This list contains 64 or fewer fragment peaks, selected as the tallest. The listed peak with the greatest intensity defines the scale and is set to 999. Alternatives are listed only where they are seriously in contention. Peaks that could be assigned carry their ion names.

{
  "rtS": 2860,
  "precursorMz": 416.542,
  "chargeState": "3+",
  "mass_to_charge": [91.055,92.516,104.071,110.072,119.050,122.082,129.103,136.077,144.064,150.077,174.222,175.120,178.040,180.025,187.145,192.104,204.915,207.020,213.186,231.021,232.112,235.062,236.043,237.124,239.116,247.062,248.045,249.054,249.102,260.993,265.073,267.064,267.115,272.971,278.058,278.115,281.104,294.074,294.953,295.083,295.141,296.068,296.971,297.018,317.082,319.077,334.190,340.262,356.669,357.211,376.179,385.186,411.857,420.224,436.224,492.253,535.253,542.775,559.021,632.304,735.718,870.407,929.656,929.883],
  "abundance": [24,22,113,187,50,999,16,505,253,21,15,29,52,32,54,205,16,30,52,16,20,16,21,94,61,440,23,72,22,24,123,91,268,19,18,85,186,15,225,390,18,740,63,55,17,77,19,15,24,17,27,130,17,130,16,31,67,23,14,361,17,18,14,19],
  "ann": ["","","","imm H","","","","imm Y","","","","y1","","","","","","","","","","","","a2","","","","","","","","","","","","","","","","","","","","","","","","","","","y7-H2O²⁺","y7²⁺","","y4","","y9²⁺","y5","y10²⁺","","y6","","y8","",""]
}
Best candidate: YTLTHPDGTSR (99%)
Modifications: none
Molecular formula: C53H82N16O19
Bonds covered: 8 of 10
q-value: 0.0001

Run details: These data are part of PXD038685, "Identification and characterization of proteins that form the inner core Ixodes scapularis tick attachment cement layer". Species listed for the study: Ixodes scapularis and Oryctolagus cuniculus. The sample: extract: urea protein extract, trypsin digest. Proteolysis was carried out with trypsin. Analysis was carried out on Q Exactive HF.